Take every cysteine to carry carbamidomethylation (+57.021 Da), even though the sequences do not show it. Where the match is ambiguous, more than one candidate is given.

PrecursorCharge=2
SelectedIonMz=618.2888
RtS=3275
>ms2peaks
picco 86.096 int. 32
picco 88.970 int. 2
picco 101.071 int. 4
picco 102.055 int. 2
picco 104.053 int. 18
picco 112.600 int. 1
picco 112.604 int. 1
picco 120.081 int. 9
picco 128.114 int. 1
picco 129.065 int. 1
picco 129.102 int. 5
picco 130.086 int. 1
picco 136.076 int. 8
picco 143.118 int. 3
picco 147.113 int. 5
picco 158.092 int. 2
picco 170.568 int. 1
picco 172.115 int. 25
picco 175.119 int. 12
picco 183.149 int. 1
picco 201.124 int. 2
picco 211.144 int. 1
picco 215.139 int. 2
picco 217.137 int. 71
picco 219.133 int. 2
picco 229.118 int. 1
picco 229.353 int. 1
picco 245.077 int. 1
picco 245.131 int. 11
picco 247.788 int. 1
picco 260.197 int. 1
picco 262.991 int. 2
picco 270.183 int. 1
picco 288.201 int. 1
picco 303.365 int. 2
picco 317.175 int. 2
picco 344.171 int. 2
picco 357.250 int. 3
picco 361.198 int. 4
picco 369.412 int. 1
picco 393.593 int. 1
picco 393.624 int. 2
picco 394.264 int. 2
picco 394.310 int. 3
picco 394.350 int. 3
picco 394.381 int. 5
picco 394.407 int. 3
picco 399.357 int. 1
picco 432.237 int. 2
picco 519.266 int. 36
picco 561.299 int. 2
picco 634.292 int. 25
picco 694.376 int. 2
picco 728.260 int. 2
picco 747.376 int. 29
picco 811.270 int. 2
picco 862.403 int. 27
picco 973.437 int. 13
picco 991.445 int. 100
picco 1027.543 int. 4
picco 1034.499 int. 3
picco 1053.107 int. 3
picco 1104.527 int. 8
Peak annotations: y1 +R 175.119; y2 +W 361.198; y3 +A 432.237; y4 +S 519.266; y5 +D 634.292; y6 +I 747.376; y7 +D 862.403; y8 +E 991.445; y9 +I 1104.527; b2 +MI 245.131; y1-NH3 158.092; y2-NH3 344.171; y8-H2O 973.437; a2 217.137; internal DI-CO 201.124; internal DI 229.118; internal ED 245.077; imm L/I 86.096; imm E 102.055; imm M 104.053
Best match: MIEDIDSAWR
Confidence: almost certain, 99%
PTMs: none; Error: -1.8 ppm; Explained intensity: 76%; Cleavages seen: 9 of 9; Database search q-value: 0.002; Organism: Schistosoma mansoni

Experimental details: The sample originates from Schistosoma mansoni. Reanalysis of shotgun proteomics data from dissected esophageal fragments of adult Schistosoma mansoni worms, aimed at characterising esophageal gland proteins (such as MEG proteins) as potential vaccine antigens. The original design compared esophageal fragments with the posterior male body as a reference proteome. Dissected worm fragments were sonicated, denatured with RapiGest, reduced, alkylated and trypsin-digested; 700 ng of peptides per run were separated over a 90 min gradient on a Q Exactive HF in positive mode with Top16 DDA. Conditions of this sample: material: esophageal fragment of adult worm; time: adult, 45 days after mouse infection. The enzyme used for digestion was trypsin. The mass spectrometer was Q Exactive HF.